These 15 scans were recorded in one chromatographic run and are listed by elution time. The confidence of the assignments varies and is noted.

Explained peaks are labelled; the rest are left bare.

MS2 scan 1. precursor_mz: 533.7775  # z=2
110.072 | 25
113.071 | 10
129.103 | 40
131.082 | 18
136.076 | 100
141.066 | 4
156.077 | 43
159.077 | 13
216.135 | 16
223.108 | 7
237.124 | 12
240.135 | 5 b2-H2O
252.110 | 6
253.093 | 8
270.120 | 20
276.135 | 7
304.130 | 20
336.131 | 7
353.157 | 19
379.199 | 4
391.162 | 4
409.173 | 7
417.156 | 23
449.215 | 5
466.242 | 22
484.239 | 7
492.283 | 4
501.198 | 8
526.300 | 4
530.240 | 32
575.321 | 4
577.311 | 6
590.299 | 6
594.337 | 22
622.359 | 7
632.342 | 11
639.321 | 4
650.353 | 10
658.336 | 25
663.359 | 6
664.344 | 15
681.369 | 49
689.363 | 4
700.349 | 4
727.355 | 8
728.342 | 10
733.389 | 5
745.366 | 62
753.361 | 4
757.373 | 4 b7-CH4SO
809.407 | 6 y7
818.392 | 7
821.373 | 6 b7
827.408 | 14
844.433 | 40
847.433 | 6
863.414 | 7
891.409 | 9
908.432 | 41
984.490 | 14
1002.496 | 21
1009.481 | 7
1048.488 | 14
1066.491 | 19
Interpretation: KEIM[Oxidation]SSEKV
Assignment confidence: 0.90
Elemental formula: C44H79N11O17S
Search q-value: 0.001
Protein's organism: Homo sapiens
Observed mass: 1065.540 Da
Another precursor seems to contribute: GTYSKIM[Oxidation]NH/2 at m/z 533.76, with y1 (156.077), b2 (159.077), y2 (270.120), b4 (409.173), y3 (417.156), y4 (530.240), b6 (650.353), y5 (658.336), y6 (745.366), y7 (908.432), y8 (1009.481)

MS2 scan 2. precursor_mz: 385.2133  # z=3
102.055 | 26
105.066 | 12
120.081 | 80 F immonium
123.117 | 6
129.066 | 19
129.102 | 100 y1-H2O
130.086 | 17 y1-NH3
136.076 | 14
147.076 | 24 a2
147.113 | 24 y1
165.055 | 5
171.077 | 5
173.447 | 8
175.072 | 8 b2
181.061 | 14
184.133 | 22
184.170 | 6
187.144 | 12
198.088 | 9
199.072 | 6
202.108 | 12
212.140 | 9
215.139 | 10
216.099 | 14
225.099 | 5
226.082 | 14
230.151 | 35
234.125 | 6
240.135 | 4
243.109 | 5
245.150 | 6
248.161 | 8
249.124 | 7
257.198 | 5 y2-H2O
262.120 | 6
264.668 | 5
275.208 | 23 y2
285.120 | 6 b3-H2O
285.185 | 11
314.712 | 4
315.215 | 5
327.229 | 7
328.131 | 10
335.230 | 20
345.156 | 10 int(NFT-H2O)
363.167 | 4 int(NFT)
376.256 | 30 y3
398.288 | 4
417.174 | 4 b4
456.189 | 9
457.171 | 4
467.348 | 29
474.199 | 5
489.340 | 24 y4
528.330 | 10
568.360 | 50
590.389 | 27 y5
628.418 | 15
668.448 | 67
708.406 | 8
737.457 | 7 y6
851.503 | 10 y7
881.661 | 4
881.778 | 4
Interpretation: SSQNFTLTKK
Assignment confidence: 0.99
Elemental formula: C50H84N14O17
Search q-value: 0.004
Protein's organism: Homo sapiens
Observed mass: 1152.618 Da

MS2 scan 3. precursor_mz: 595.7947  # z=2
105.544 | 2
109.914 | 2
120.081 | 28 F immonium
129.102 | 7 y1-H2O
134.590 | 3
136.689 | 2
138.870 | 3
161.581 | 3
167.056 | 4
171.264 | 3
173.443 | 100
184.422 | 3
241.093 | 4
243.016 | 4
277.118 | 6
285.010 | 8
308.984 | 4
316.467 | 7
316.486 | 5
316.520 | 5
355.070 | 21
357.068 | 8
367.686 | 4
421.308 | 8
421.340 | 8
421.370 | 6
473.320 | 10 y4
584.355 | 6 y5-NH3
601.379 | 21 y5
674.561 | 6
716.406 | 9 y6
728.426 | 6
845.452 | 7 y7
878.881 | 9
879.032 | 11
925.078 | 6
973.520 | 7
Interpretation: [Gln->pyro-Glu]-QSFEDQGLRK
Assignment confidence: 0.90
Elemental formula: C51H79N15O18
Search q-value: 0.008
Protein's organism: Homo sapiens
Observed mass: 1189.575 Da

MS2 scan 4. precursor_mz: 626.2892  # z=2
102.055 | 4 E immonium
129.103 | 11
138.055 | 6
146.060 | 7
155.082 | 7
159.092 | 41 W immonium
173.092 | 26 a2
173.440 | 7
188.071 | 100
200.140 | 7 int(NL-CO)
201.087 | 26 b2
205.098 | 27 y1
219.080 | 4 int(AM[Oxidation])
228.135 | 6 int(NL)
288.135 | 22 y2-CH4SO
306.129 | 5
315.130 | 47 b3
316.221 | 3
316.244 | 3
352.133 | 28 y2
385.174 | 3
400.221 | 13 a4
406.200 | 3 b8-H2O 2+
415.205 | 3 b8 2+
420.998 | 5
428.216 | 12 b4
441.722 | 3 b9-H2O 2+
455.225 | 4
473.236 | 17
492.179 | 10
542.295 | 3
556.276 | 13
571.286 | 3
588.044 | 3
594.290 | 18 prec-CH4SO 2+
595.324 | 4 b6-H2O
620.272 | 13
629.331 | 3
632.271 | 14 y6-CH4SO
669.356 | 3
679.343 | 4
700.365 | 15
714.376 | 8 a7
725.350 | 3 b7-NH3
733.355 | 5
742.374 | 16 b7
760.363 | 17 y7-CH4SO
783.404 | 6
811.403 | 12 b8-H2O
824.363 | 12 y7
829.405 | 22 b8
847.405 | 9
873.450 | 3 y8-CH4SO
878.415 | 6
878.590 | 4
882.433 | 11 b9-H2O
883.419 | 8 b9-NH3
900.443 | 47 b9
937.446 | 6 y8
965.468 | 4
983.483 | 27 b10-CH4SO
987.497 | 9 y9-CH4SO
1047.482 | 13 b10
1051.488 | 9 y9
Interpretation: AENLKGESAM[Oxidation]W
Assignment confidence: 0.99
Elemental formula: C53H82N14O19S
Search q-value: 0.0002
Protein's organism: Homo sapiens
Observed mass: 1250.564 Da

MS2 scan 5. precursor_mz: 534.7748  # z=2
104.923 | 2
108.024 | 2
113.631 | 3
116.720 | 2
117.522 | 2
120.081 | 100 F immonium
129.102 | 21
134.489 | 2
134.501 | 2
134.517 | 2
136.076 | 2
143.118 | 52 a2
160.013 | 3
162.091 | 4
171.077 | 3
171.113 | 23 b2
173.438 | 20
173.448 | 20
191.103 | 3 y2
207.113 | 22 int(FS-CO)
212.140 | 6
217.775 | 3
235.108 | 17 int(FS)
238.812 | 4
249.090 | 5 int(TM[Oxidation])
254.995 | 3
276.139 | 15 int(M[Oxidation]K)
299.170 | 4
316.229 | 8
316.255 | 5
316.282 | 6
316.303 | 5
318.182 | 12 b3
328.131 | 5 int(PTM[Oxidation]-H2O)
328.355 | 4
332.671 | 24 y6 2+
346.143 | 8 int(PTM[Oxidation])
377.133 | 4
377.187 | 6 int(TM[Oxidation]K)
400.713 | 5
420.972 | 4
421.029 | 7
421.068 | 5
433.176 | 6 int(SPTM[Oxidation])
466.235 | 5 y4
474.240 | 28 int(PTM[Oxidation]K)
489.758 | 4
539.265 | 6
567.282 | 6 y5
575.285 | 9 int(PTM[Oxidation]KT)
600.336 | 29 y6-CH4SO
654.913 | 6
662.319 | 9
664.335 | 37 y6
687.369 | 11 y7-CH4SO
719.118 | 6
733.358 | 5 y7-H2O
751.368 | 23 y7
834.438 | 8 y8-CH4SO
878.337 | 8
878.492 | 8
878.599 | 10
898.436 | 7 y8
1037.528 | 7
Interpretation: GLFSPTM[Oxidation]KTA
Assignment confidence: 0.99
Elemental formula: C47H77N11O15S
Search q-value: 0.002
Protein's organism: Homo sapiens
Observed mass: 1067.535 Da

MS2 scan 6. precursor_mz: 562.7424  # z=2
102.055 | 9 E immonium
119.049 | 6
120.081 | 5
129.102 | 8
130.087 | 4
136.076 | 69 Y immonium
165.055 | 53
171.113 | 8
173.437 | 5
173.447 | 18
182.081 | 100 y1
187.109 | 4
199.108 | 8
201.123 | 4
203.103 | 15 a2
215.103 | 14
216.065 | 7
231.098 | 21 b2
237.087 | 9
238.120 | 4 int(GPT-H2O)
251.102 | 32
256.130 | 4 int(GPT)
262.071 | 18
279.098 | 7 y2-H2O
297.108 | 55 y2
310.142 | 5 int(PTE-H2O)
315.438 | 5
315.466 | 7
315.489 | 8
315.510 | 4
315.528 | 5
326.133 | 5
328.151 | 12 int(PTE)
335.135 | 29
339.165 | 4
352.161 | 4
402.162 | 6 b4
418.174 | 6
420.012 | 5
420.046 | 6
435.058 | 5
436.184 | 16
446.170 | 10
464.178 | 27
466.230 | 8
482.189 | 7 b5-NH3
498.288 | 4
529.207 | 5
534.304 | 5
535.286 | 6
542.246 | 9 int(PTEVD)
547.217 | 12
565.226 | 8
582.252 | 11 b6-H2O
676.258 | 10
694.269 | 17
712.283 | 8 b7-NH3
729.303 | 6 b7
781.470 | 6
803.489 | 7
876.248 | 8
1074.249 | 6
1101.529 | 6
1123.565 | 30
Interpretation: TENGPTEVDY
Assignment confidence: 0.99
Elemental formula: C47H69N11O21
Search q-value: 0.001
Protein's organism: Homo sapiens
Observed mass: 1123.470 Da

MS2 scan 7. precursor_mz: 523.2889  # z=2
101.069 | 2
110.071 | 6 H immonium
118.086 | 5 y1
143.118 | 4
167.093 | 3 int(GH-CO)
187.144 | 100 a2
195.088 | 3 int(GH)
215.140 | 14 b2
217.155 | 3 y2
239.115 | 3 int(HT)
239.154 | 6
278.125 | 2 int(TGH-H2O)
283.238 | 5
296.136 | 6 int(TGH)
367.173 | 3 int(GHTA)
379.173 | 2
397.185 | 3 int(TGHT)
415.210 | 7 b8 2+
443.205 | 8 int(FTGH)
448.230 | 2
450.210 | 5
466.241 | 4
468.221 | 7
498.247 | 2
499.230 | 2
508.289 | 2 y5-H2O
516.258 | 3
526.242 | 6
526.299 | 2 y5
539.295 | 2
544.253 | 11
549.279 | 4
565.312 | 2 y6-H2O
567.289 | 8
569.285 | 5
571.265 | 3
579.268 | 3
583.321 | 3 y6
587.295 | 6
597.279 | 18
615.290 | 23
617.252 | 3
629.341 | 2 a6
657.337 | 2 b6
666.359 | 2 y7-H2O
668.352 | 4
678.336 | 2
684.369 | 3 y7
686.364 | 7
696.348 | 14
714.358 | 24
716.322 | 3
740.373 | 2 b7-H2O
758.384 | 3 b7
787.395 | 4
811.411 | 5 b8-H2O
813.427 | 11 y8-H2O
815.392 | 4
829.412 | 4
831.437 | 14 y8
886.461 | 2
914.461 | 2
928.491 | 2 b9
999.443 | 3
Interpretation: TIFTGHTAVV
Assignment confidence: 0.99
Elemental formula: C48H76N12O14
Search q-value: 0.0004
Protein's organism: Homo sapiens
Observed mass: 1044.563 Da

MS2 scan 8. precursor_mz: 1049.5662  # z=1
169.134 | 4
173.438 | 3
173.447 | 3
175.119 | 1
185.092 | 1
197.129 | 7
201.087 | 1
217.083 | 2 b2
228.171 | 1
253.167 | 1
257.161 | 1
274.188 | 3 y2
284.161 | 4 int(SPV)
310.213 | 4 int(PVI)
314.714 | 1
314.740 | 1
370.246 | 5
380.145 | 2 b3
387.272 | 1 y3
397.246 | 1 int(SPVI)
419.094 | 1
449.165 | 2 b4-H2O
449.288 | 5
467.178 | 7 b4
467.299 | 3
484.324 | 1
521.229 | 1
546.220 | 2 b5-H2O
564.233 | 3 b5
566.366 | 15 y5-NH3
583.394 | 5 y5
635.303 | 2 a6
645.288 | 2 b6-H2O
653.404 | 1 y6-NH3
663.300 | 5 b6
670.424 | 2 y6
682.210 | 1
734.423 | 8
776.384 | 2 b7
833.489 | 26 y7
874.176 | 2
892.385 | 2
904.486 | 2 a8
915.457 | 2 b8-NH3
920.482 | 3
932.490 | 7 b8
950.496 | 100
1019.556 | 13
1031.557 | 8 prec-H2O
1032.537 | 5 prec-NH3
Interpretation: SEYSPVIRV
Assignment confidence: 0.99
Elemental formula: C47H76N12O15
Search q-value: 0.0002
Protein's organism: Homo sapiens
Observed mass: 1048.559 Da

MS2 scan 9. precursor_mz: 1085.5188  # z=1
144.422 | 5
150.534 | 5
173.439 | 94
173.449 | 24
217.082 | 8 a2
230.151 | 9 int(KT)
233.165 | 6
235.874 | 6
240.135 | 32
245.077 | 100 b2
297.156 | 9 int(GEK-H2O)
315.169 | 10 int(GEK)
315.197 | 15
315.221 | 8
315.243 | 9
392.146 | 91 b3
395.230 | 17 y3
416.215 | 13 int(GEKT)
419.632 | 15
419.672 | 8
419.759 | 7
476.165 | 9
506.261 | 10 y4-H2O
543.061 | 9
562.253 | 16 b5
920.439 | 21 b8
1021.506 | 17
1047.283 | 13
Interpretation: DEFIGEKTF
Assignment confidence: 0.99
Elemental formula: C50H72N10O17
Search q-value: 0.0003
Protein's organism: Homo sapiens
Observed mass: 1084.512 Da

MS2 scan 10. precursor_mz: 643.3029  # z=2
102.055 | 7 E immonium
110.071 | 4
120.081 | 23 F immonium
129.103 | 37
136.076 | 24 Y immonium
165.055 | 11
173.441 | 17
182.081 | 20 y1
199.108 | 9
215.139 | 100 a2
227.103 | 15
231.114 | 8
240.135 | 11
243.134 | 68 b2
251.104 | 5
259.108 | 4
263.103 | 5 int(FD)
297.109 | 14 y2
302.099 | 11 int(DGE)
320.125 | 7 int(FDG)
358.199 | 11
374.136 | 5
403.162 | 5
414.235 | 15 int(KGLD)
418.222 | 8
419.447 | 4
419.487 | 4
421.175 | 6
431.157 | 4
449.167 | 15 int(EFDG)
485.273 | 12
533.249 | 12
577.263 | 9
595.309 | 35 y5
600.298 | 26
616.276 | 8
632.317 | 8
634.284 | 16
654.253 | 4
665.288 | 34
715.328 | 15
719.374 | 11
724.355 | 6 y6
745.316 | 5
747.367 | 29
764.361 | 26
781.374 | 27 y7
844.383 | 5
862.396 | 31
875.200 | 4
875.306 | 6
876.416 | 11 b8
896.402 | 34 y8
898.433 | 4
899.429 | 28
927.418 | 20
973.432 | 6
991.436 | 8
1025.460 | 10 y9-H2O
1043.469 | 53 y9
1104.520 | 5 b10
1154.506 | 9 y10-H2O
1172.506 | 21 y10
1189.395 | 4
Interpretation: IEFDGEKGLDY
Assignment confidence: 0.99
Elemental formula: C58H84N12O21
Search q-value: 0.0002
Protein's organism: Homo sapiens
Observed mass: 1284.591 Da

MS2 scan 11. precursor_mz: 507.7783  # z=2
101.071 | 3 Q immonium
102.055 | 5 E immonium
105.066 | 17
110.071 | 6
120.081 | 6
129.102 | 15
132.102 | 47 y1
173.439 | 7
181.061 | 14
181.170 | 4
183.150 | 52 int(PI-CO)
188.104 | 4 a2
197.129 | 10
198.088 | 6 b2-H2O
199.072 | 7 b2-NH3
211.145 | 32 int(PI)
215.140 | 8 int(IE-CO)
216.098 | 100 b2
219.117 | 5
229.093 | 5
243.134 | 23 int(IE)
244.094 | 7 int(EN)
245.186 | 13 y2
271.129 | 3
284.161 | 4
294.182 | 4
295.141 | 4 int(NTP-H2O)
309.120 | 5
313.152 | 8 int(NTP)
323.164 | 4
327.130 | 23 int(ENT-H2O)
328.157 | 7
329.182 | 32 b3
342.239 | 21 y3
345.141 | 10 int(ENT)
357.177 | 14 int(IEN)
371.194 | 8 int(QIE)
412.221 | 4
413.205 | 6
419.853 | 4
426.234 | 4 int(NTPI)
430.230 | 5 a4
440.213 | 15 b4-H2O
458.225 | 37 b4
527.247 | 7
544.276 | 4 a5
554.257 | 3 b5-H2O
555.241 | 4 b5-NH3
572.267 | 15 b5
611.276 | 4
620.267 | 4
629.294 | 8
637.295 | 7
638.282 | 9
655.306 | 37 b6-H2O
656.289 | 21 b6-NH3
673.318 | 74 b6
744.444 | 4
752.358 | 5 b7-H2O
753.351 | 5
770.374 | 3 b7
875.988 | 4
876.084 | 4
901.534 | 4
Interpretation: SQIENTPIL
Assignment confidence: 0.99
Elemental formula: C44H75N11O16
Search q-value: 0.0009
Protein's organism: Homo sapiens
Observed mass: 1013.542 Da

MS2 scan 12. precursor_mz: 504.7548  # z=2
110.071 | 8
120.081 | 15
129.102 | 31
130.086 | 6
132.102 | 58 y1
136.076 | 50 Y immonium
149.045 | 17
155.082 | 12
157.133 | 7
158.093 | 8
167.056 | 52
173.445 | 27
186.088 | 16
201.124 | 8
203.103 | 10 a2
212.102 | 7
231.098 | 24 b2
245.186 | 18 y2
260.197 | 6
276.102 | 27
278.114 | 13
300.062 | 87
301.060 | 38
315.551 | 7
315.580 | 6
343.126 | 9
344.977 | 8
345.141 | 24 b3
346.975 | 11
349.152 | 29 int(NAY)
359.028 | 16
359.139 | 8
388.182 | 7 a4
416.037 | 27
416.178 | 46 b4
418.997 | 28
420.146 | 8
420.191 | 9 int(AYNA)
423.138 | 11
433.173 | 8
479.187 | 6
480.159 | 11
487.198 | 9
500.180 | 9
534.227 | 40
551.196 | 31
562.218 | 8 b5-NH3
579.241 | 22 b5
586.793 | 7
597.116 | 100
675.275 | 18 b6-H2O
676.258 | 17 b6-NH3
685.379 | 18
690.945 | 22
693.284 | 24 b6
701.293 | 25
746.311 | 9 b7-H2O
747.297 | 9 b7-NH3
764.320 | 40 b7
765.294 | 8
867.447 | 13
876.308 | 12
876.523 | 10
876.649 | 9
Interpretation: TENAYNAII
Assignment confidence: 0.99
Elemental formula: C44H69N11O16
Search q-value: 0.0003
Protein's organism: Homo sapiens
Observed mass: 1007.495 Da

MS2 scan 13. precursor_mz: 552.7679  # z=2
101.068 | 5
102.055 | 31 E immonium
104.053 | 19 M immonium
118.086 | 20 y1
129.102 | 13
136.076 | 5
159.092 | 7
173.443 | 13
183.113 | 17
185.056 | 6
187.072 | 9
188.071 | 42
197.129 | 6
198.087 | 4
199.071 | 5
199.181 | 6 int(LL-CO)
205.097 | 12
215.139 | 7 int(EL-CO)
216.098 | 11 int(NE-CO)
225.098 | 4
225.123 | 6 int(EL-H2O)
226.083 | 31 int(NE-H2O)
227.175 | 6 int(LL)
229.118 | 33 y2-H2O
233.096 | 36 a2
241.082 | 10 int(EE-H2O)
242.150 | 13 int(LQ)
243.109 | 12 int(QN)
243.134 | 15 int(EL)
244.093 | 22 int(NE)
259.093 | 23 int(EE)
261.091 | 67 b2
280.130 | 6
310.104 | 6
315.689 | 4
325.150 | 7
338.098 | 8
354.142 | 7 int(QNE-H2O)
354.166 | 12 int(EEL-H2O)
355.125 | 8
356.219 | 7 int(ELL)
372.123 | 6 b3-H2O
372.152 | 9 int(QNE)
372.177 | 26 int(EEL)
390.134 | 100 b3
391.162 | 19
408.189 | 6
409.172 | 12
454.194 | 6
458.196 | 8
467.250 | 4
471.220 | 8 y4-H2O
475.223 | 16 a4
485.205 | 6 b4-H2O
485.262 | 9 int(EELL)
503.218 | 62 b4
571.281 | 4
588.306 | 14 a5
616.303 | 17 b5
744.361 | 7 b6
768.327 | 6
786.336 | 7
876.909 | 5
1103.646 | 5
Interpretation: MEELLQNEV
Assignment confidence: 0.99
Elemental formula: C46H77N11O18S
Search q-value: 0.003
Protein's organism: Homo sapiens
Observed mass: 1103.521 Da

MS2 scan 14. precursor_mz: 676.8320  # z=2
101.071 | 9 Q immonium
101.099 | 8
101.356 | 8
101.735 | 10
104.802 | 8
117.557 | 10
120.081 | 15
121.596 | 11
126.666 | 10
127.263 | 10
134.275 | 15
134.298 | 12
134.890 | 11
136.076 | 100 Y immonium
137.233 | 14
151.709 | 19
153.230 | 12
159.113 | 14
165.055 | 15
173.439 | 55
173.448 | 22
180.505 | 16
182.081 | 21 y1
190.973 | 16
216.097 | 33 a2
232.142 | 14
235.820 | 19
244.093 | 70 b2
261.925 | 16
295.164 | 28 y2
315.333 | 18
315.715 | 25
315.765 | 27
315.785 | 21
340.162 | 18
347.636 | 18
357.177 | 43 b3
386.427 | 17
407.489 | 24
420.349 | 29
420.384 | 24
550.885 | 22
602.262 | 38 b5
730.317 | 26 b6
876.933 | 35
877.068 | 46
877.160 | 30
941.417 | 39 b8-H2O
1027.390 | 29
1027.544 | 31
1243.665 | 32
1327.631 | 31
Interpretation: NEINMQQTVIY
Assignment confidence: 0.99
Elemental formula: C58H93N15O20S
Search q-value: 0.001
Protein's organism: Homo sapiens
Observed mass: 1351.649 Da

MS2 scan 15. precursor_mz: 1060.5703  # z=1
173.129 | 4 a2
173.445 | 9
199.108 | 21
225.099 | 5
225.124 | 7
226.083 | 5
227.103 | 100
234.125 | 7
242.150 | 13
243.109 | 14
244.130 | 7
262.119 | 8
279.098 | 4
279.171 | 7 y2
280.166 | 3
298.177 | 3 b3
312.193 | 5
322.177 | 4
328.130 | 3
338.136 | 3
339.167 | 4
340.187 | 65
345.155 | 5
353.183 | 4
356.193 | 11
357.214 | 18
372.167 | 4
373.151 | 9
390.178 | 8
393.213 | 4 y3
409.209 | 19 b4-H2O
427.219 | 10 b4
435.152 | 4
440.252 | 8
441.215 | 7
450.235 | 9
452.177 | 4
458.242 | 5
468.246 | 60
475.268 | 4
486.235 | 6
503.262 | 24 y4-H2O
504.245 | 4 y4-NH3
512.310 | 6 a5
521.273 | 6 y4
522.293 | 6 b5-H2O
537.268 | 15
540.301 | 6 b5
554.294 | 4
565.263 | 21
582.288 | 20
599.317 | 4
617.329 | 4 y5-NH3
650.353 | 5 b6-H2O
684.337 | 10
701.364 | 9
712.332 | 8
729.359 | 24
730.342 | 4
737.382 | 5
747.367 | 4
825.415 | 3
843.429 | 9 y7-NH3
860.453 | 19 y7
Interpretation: SIPELQNFL
Assignment confidence: 0.70
Next best: SLPELQNFL (0.20)
The I/L forms fit the peaks equally well.
Observed mass: 1059.563 Da

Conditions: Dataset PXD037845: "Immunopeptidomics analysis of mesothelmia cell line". Biological source: Homo sapiens. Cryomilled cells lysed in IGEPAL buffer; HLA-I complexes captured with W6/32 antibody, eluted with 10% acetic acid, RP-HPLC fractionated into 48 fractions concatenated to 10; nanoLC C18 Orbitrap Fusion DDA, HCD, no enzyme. Protease treatment was omitted before the peptides were measured. Recorded on Orbitrap Fusion.